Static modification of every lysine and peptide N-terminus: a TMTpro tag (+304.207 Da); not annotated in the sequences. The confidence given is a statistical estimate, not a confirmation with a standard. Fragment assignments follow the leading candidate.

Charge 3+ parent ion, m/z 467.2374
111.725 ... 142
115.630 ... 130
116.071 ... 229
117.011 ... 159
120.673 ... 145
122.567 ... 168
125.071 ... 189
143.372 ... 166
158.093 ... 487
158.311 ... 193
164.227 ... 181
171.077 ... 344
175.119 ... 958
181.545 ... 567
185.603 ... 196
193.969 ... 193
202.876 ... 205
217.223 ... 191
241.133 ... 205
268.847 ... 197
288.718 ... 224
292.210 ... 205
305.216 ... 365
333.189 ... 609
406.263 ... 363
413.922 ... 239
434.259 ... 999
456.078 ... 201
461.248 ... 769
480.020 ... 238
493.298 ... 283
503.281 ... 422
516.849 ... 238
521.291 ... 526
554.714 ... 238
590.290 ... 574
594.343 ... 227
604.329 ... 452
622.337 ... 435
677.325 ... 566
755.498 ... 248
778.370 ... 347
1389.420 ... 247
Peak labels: y1 +R = 175.119; y3 +SA = 333.189; y4 +Q = 461.248; y5 +E = 590.290; y6 +S = 677.325; y7 +T = 778.370; b1 +E = 434.259; b2 +S = 521.291; b3 +T = 622.337; y1-NH3 = 158.093; b2-H2O = 503.281; b3-H2O = 604.329; a1 = 406.263; a2 = 493.298; a3 = 594.343; whole tag = 305.216
Assignment: ESTTSEQSAR [0.99]
Molecular formula: C49[13C]7H95N15[15N]2O24
Calculated mass: 1398.6911 Da
Error: -0.5 ppm
Backbone bonds with an ion: 8 of 9
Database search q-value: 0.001
Source protein: ATP synthase F(1) complex subunit gamma, mitochondrial (Atp5f1c, Q91VR2)
Protein's organism: Mus musculus
Measured neutral mass: 1398.690 Da
Residues whose order the peaks leave open: S8-A9

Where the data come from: Sample organism: Mus musculus. Sample details: strain: Ts65Dn x B6C3F1 offspring; material: cerebral cortex synaptic fraction; extract: Triton-insoluble synaptic fraction. Proteolysis: trypsin. Instrument: Orbitrap Fusion.